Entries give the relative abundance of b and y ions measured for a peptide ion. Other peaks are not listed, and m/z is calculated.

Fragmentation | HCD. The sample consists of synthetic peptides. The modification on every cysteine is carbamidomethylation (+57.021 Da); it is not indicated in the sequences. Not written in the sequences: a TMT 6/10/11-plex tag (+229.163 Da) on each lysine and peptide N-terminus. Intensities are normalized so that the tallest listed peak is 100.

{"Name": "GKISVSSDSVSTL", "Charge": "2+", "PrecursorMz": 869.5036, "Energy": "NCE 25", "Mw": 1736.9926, "MZ": [132.102, 233.150, 287.192, 320.182, 515.837, 559.353, 616.866, 644.450, 660.382, 709.916, 753.432, 757.534, 803.956, 844.566, 943.634, 1030.666, 1117.698, 1232.725, 1418.826, 1505.858], "h": [1, 8, 2, 6, 5, 4, 77, 3, 56, 100, 76, 4, 43, 2, 6, 2, 1, 3, 5, 1], "label": ["y1", "y2", "b1", "y3", "b6++", "b7++", "b8++", "b2", "b9++", "b10++", "b11++", "b3", "b12++", "b4", "b5", "b6", "b7", "b8", "b10", "b11"]}

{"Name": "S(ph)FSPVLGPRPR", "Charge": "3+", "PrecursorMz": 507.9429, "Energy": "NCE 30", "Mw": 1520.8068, "MZ": [175.119, 263.166, 272.172, 291.677, 348.219, 397.169, 446.280, 489.796, 525.326, 563.330, 582.347, 631.269, 674.355, 695.431, 827.390, 940.474], "h": [32, 9, 25, 40, 40, 42, 100, 53, 26, 99, 54, 59, 11, 33, 62, 9], "label": ["y1", "y4++", "y2", "y5++", "y6++", "b1", "y8++", "y9++", "y4", "y10++", "y5", "b3", "b10++", "y6", "b5", "b6"]}

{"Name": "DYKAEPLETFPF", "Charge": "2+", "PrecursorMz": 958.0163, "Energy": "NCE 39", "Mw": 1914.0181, "MZ": [166.086, 263.139, 345.197, 410.207, 508.260, 581.829, 638.371, 702.892, 753.416, 826.950, 865.518, 936.555, 1065.598, 1162.651, 1275.735, 1404.777, 1505.825], "h": [2, 100, 16, 4, 8, 48, 44, 69, 22, 3, 19, 15, 34, 3, 4, 6, 2], "label": ["y1", "y2", "b1", "y3", "b2", "b6++", "b7++", "b8++", "b9++", "b10++", "b3", "b4", "b5", "b6", "b7", "b8", "b9"]}

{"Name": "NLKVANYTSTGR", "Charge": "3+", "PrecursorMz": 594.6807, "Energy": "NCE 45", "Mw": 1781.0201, "MZ": [175.119, 232.140, 333.188, 344.213, 407.781, 420.220, 457.315, 492.834, 521.268, 549.855, 631.387, 663.372, 681.911, 684.331, 798.374, 804.461, 869.411, 913.624, 968.480], "h": [100, 16, 16, 87, 64, 24, 62, 47, 21, 80, 10, 7, 5, 17, 17, 4, 38, 4, 33], "label": ["y1", "y2", "y3", "b1", "b3++", "y4", "b4++", "b5++", "y5", "b6++", "b7++", "y10++", "b8++", "y6", "y7", "b11++", "y8", "b4", "y9"]}

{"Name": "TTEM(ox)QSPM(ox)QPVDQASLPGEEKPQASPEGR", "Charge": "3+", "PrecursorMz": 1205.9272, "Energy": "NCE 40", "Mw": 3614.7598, "MZ": [175.119, 181.095, 232.140, 331.218, 361.183, 421.212, 432.266, 458.236, 545.268, 561.308, 599.841, 616.305, 664.362, 708.344, 728.883, 757.394, 805.920, 836.402, 841.416, 862.462, 905.978, 923.434, 941.497, 1005.526, 1020.487, 1063.040, 1161.100, 1198.674, 1295.581, 1327.717, 1436.709, 1454.719, 1456.759, 1513.781, 1610.834, 1723.918, 1810.950, 1881.987], "h": [9, 10, 31, 17, 2, 5, 15, 29, 19, 51, 21, 15, 11, 18, 2, 4, 76, 28, 100, 12, 8, 61, 5, 13, 3, 3, 14, 19, 10, 11, 3, 10, 5, 8, 59, 4, 8, 3], "label": ["y1", "y3++", "y2", "b1", "y3", "y8++", "b2", "y4", "y5", "b3", "y9++", "y6", "y10++", "b4", "y11++", "y12++", "y13++", "b5", "y8", "y14++", "y15++", "b6", "y16++", "y17++", "b7", "y18++", "y20++", "y9", "b9", "y10", "b22++", "y25++", "y11", "y12", "y13", "y14", "y15", "y16"]}